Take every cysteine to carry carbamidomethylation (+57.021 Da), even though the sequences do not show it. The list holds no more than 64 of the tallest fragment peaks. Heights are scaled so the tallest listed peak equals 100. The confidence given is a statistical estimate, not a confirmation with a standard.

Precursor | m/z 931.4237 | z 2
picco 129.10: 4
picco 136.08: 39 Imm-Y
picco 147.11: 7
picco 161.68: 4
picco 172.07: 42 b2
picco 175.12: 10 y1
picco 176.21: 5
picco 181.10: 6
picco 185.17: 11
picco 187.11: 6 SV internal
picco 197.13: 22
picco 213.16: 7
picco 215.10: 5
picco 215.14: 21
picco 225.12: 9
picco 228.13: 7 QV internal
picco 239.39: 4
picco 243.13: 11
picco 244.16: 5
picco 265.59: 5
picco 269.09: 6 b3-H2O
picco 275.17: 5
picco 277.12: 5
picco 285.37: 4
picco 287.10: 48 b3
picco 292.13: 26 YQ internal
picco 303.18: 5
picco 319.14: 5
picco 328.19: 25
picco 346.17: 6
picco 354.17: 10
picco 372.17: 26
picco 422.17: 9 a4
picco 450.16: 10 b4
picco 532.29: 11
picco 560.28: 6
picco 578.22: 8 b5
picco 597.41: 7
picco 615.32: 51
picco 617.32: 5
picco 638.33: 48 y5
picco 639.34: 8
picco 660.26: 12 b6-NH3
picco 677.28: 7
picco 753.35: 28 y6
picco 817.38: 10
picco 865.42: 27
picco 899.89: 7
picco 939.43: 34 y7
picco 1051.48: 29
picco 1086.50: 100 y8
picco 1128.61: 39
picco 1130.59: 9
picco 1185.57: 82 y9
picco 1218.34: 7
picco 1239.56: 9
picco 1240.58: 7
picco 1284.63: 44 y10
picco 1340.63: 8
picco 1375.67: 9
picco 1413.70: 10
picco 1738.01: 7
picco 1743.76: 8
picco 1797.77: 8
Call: NGDYQVVFWDNSVYR, probable, 90%
Molecular formula: C85H116N22O26; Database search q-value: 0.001; Precursor neutral mass: 1860.833 Da; Order not fixed by the main ion series: N1-G2, N11-Y14

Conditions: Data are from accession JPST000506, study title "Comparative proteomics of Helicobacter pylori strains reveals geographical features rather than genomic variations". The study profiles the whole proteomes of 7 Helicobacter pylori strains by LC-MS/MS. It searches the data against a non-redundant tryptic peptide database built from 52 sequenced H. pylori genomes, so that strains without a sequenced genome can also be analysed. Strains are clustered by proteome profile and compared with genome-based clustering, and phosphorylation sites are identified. Recorded for this sample: organism: Helicobacter pylori. The protein sample was treated with trypsin for digestion.